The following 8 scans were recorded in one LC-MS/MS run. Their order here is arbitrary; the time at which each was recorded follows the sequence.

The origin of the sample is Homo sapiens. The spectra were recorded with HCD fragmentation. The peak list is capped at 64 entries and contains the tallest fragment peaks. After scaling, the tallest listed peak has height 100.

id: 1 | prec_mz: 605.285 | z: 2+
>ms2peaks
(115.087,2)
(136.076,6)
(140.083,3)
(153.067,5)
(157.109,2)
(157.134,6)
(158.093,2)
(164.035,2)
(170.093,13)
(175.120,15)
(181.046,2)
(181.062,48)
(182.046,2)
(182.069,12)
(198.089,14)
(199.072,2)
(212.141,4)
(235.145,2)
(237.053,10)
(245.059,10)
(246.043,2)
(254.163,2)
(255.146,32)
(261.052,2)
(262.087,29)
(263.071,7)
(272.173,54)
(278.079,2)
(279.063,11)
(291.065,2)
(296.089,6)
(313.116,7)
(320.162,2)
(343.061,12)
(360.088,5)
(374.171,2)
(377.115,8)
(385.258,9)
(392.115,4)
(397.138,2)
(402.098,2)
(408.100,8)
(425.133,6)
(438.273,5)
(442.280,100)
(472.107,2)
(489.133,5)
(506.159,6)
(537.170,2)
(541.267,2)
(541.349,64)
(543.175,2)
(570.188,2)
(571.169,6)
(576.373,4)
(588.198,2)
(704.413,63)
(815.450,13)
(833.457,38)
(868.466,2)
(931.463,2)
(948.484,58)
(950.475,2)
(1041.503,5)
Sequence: NM[Oxidation]DEYVGLPR (firm)
Fragment assignments:
- immonium Y, 136.076
- y1-H2O, 157.109
- y1-NH3, 158.093
- y1, 175.120
- b2-CH4SO, 198.089
- b2-NH3, 245.059
- y2-H2O, 254.163
- y2-NH3, 255.146
- b2, 262.087
- int. M[Oxidation]D, 263.071
- y2, 272.173
- b3-CH4SO, 313.116
- int. YVG, 320.162
- b3-NH3, 360.088
- b3, 377.115
- y3, 385.258
- int. M[Oxidation]DE, 392.115
- y4, 442.280
- b4-NH3, 489.133
- b4, 506.159
- y5, 541.349
- y6, 704.413
- y7-H2O, 815.450
- y7, 833.457
- y8-NH3, 931.463
- y8, 948.484
Retention time: 32.0 min

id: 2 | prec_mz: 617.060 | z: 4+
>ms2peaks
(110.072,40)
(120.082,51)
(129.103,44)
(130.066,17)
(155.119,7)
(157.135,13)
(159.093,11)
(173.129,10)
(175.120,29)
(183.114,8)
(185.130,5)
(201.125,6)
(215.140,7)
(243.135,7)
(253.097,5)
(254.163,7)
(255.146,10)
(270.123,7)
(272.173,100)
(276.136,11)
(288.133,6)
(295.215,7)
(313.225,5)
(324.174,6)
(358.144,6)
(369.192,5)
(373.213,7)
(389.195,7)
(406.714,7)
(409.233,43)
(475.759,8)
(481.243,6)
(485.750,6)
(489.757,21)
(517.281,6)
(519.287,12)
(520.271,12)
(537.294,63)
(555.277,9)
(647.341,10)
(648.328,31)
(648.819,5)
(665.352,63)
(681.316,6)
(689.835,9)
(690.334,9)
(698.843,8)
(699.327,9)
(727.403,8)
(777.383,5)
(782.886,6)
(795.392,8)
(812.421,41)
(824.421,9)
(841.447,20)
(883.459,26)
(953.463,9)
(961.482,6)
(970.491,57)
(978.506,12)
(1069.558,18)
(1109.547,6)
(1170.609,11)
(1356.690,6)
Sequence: KAIEEGVNHMWTVSAFQQHPR (firm)
Fragment assignments:
- immonium H, 110.072
- immonium F, 120.082
- int. AI-CO, 157.135
- immonium W, 159.093
- int. TV-CO, 173.129
- y1, 175.120
- b2-NH3, 183.114
- int. AI, 185.130
- int. TV, 201.125
- int. IE-CO, 215.140
- int. IE, 243.135
- y2-H2O, 254.163
- y2-NH3, 255.146
- y2, 272.173
- int. FQ, 276.136
- b3-H2O, 295.215
- b3, 313.225
- y6++, 406.714
- y3, 409.233
- b9-NH3++, 481.243
- y8++, 485.750
- b9++, 489.757
- y4-NH3, 520.271
- y4, 537.294
- b10++, 555.277
- y5-NH3, 648.328
- y5, 665.352
- b12-H2O++, 689.835
- b12-NH3++, 690.334
- b12++, 698.843
- b7, 727.403
- b14-H2O++, 782.886
- y6-NH3, 795.392
- y6, 812.421
- b8-NH3, 824.421
- b8, 841.447
- y7, 883.459
- y8-NH3, 953.463
- b9-NH3, 961.482
- y8, 970.491
- b9, 978.506
- y9, 1069.558
- b10, 1109.547
- y10, 1170.609
- y11, 1356.690
Retention time: 37.4 min

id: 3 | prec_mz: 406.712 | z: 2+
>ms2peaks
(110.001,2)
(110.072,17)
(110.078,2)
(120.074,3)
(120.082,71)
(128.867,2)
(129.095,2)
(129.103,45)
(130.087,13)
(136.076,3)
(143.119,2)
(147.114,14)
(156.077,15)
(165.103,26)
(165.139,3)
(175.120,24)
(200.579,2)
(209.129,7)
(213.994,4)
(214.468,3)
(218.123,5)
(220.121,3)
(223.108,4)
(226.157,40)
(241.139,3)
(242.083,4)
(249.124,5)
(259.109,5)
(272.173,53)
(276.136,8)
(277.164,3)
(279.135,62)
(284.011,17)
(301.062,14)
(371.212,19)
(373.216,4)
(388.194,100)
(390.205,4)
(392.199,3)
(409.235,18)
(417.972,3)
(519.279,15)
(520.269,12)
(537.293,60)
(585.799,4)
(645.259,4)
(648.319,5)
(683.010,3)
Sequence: FQQHPR (good)
Fragment assignments:
- immonium H, 110.072
- immonium F, 120.082
- y1, 175.120
- b2-NH3, 259.109
- y2, 272.173
- b2, 276.136
- y3, 409.235
- y4-H2O, 519.279
- y4-NH3, 520.269
- y4, 537.293
- y5-NH3, 648.319
Retention time: 20.1 min

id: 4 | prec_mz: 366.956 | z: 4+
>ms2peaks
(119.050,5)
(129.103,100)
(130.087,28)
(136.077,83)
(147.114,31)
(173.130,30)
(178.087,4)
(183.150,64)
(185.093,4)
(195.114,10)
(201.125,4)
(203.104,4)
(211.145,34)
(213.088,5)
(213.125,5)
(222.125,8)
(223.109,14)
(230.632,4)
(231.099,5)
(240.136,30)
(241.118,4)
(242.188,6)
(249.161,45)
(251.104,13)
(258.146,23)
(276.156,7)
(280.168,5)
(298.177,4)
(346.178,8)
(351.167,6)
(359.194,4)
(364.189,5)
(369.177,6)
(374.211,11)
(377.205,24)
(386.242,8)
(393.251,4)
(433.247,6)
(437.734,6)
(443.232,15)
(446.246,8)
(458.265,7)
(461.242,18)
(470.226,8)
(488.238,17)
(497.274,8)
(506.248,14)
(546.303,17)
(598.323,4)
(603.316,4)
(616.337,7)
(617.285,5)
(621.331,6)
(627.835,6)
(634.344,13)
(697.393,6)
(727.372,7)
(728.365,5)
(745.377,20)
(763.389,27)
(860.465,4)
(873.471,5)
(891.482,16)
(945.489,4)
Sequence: PLYSIKEKETEK (firm)
Fragment assignments:
- y1-H2O, 129.103
- y1-NH3, 130.087
- immonium Y, 136.077
- y1, 147.114
- int. SI-CO, 173.130
- a2, 183.150
- int. SI, 201.125
- int. ET-CO, 203.104
- b2, 211.145
- int. ET-H2O, 213.088
- int. YS-CO, 223.109
- int. ET, 231.099
- int. IK, 242.188
- int. YS, 251.104
- y2-H2O, 258.146
- y2, 276.156
- int. LYS-H2O, 346.178
- y3-H2O, 359.194
- int. LYS, 364.189
- b3, 374.211
- y3, 377.205
- int. KEK, 386.242
- a4, 433.247
- y7-NH3++, 437.734
- b4-H2O, 443.232
- y7++, 446.246
- int. SIKE, 458.265
- b4, 461.242
- y4-H2O, 488.238
- y4, 506.248
- y9++, 546.303
- y5-H2O, 616.337
- y10++, 627.835
- y5, 634.344
- y6-H2O, 745.377
- y6, 763.389
- y7-H2O, 873.471
- y7, 891.482
Retention time: 24.7 min

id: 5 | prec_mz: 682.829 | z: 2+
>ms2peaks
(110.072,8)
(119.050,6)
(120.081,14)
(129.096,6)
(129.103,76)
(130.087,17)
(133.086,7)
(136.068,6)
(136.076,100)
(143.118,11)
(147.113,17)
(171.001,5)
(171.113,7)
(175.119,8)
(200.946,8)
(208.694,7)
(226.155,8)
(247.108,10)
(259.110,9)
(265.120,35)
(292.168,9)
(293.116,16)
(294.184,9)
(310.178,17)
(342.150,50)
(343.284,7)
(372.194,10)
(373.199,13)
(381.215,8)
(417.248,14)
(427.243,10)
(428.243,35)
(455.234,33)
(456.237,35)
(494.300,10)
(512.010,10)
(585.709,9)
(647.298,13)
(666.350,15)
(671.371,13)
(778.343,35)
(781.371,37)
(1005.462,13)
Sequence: EYYKN[Deamidated]GDLSFK (firm)
Fragment assignments:
- immonium F, 120.081
- y1-H2O, 129.103
- y1-NH3, 130.087
- immonium Y, 136.076
- y1, 147.113
- a2, 265.120
- b2, 293.116
- y2, 294.184
- y3, 381.215
- y8++, 455.234
- y4, 494.300
- y6, 666.350
- y7, 781.371
Retention time: 38.6 min

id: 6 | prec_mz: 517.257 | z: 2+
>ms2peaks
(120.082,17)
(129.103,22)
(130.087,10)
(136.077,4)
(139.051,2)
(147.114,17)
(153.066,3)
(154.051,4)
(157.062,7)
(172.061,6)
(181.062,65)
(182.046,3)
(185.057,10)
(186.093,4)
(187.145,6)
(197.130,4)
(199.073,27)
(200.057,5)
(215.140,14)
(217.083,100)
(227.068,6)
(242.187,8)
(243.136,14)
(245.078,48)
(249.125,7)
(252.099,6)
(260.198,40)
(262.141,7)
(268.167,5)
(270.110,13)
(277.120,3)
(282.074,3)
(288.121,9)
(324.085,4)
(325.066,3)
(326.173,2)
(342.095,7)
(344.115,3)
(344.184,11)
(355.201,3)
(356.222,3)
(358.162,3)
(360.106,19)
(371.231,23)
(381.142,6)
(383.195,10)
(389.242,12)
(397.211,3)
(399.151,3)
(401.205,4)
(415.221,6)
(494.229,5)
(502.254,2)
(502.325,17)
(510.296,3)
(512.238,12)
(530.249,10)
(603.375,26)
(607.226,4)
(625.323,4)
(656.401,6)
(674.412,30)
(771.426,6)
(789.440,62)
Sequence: DEDATLELK (firm)
Fragment assignments:
- y1-H2O, 129.103
- y1-NH3, 130.087
- y1, 147.114
- int. TL-CO, 187.145
- int. TL-H2O, 197.130
- int. TL, 215.140
- a2, 217.083
- b2-H2O, 227.068
- y2-H2O, 242.187
- int. LE, 243.136
- b2, 245.078
- y2, 260.198
- int. DAT-H2O, 270.110
- int. DAT, 288.121
- int. TLE-H2O, 326.173
- b3-H2O, 342.095
- int. TLE, 344.184
- int. LEL, 356.222
- b3, 360.106
- y3-H2O, 371.231
- y3, 389.242
- int. DATL, 401.205
- int. ATLE, 415.221
- y4, 502.325
- y5, 603.375
- y6-H2O, 656.401
- y6, 674.412
- y7-H2O, 771.426
- y7, 789.440
Retention time: 31.2 min

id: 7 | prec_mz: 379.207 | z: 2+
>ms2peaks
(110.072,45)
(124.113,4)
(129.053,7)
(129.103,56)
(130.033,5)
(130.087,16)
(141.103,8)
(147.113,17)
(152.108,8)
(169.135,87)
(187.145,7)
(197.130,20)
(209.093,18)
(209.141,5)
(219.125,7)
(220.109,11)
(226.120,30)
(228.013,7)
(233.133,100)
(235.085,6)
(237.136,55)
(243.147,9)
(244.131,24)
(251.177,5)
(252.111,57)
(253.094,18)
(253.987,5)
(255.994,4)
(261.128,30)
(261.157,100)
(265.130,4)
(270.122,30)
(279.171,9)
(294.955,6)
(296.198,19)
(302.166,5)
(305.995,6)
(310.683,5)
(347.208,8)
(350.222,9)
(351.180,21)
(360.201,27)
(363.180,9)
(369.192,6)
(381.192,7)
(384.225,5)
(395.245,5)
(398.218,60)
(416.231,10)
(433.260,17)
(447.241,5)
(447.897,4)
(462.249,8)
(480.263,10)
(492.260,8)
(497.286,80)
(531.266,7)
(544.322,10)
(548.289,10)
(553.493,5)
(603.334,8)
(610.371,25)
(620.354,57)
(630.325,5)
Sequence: M[Oxidation]LVHNK (firm)
Fragment assignments:
- immonium H, 110.072
- y1-H2O, 129.103
- y1-NH3, 130.087
- y1, 147.113
- b2-CH4SO, 197.130
- int. VH-CO, 209.141
- a2, 233.133
- int. VH, 237.136
- y2-H2O, 243.147
- y2-NH3, 244.131
- int. HN, 252.111
- b2, 261.128
- y2, 261.157
- b3-CH4SO, 296.198
- p-CH4SO++, 347.208
- int. LVH, 350.222
- int. VHN, 351.180
- b3, 360.201
- y3-NH3, 381.192
- y3, 398.218
- b4-CH4SO, 433.260
- y4-NH3, 480.263
- y4, 497.286
- y5, 610.371
Retention time: 27.1 min

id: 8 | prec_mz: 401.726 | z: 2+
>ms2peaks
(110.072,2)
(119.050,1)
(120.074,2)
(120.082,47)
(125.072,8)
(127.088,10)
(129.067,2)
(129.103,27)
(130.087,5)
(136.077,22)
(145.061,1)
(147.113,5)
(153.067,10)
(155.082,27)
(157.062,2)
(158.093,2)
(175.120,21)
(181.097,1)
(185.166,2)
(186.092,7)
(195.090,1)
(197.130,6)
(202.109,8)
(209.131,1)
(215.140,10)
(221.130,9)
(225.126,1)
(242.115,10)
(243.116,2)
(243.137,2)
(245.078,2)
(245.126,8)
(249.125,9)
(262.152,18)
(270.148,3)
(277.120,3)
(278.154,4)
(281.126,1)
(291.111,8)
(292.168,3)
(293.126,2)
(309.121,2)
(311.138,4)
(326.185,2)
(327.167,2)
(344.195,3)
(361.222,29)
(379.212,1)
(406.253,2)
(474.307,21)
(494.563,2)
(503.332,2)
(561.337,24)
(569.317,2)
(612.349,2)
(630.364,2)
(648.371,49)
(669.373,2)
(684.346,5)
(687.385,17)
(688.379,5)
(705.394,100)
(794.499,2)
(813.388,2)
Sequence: PGSSLVSR (firm)
Fragment assignments:
- a2, 127.088
- int. GS, 145.061
- b2, 155.082
- y1-NH3, 158.093
- y1, 175.120
- b3, 242.115
- y2-NH3, 245.126
- y2, 262.152
- b4-H2O, 311.138
- y3-NH3, 344.195
- y3, 361.222
- y4, 474.307
- y5, 561.337
- y6-H2O, 630.364
- y6, 648.371
- y7-H2O, 687.385
- y7, 705.394
Retention time: 35.3 min